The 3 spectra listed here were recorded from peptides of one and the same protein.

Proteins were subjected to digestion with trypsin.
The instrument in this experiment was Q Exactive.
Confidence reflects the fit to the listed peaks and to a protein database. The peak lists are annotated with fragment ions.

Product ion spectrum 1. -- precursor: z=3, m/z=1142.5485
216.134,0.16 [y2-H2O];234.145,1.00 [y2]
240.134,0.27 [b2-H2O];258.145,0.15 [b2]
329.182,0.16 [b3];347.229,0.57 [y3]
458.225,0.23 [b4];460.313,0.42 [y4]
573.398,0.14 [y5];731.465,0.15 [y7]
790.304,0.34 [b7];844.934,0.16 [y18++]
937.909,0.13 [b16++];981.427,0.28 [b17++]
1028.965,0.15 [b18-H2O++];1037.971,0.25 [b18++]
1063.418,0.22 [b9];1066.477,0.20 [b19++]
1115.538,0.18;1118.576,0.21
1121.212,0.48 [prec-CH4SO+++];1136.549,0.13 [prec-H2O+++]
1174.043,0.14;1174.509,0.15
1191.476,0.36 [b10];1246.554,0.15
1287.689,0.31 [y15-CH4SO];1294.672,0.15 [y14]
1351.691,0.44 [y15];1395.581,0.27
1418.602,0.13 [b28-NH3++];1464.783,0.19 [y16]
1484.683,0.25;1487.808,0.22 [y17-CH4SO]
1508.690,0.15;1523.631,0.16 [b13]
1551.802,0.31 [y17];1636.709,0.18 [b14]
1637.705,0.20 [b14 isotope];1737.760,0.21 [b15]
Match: KEAEGC[Carbamidomethyl]DC[Carbamidomethyl]LQGFQITHSLGGGTGSGM[Oxidation]GTLLISK, 0.99

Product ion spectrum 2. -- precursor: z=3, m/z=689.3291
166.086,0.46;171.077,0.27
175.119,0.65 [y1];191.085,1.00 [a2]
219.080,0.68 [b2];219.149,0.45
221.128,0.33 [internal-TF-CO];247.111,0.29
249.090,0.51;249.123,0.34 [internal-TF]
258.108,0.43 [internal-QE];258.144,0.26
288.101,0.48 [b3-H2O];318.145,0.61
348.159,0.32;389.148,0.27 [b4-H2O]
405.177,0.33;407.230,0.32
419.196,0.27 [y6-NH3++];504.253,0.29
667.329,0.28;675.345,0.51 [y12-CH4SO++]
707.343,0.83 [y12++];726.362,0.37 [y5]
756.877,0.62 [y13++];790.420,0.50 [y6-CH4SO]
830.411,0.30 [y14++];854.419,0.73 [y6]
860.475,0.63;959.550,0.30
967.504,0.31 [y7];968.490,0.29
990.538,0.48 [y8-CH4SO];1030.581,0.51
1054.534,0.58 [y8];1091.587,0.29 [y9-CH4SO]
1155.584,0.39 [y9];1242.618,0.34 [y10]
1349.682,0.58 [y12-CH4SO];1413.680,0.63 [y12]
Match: MSSTFVGNSTSIQEM[Oxidation]FKR, 0.99

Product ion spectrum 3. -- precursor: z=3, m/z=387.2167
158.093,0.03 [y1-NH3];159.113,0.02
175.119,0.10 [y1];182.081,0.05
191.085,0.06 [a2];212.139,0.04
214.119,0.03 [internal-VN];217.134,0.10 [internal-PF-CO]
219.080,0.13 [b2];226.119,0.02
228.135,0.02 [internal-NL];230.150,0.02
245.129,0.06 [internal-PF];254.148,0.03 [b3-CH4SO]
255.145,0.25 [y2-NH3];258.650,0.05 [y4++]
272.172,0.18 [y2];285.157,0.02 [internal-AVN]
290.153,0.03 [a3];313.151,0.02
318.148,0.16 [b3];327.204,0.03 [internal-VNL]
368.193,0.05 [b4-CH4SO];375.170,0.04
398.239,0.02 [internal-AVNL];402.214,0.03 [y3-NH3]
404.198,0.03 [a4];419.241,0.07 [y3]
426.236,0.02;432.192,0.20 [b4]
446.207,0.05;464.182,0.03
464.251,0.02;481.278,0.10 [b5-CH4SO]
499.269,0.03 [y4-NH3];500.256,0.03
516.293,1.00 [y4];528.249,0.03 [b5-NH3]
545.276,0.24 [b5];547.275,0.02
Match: M[Oxidation]AVNLVPFPR, 0.99

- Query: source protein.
  Tubulin beta chain (A1YZ12).

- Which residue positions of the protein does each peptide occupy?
  KEAEGCDCLQGFQITHSLGGGTGSGMGTLLISK (107-139), MAVNLVPFPR (238-247), MSSTFVGNSTSIQEMFKR (348-365).

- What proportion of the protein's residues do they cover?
  Of 394 residues, they cover 61 (15%).